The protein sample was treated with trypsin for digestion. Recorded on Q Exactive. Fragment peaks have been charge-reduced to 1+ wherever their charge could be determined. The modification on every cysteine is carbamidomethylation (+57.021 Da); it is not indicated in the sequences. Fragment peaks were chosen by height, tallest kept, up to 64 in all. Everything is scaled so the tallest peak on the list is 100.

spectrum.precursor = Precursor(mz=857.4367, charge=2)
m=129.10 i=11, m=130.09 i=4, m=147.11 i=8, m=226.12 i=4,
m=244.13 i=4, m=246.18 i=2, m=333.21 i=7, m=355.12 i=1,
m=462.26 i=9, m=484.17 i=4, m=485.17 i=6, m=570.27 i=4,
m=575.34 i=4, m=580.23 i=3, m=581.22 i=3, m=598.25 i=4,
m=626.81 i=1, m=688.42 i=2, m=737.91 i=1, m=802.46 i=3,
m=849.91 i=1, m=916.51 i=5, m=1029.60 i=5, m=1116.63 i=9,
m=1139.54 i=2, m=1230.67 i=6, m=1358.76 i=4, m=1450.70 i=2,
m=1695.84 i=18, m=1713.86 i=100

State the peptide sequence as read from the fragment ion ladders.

The precursor's neutral mass is 1712.859 Da, given m/z 857.4367 and charge 2+.

Series: y; read from: C-terminus; start: water plus a proton (19.018):
y1 147.11: +128.09 = K
y2 246.18: +99.07 = V
y3 333.21: +87.03 = S
y4 462.26: +129.05 = E
y5 575.34: +113.08 = L/I
y6 688.42: +113.08 = L/I
y7 802.46: +114.04 = N
y8 916.51: +114.05 = N
y9 1029.60: +113.09 = L/I
y10 1116.63: +87.03 = S
y11 1230.67: +114.04 = N
y12 1358.76: +128.09 = K
The last y ion falls 355.11 short of MH+, which corresponds to residues not identified by this step

Starting from a proton (1.007), the b series reads from the N-terminus:
b 598.25: +597.24 = residues not identified by this step
b 1139.54: +541.29 = residues not identified by this step

Putting the steps together: [355.11 Da]KNSLNNLLESVK. This is not a full sequence. Leu and Ile weigh the same, so both are written L.

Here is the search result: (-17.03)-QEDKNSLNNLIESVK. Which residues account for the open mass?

355.11 = (-17.03)-QED (calculated 355.102)
Peptide mass: 1712.858 Da (calculated).

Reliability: 99%
Fragment assignments: precursor+ at 1713.86, y1-H2O+ at 129.10, y4+ at 462.26, y10+ at 1116.63, y1+ at 147.11, y3+ at 333.21, y11+ at 1230.67, y8+ at 916.51, y9+ at 1029.60, b5+ at 598.25, y12+ at 1358.76, y5+ at 575.34, y1-NH3+ at 130.09, b10++ at 570.27, b5-H2O+ at 580.23, b5-NH3+ at 581.22, y7+ at 802.46, y2+ at 246.18, y6+ at 688.42, b10+ at 1139.54, b13-H2O+ at 1450.70, b11++ at 626.81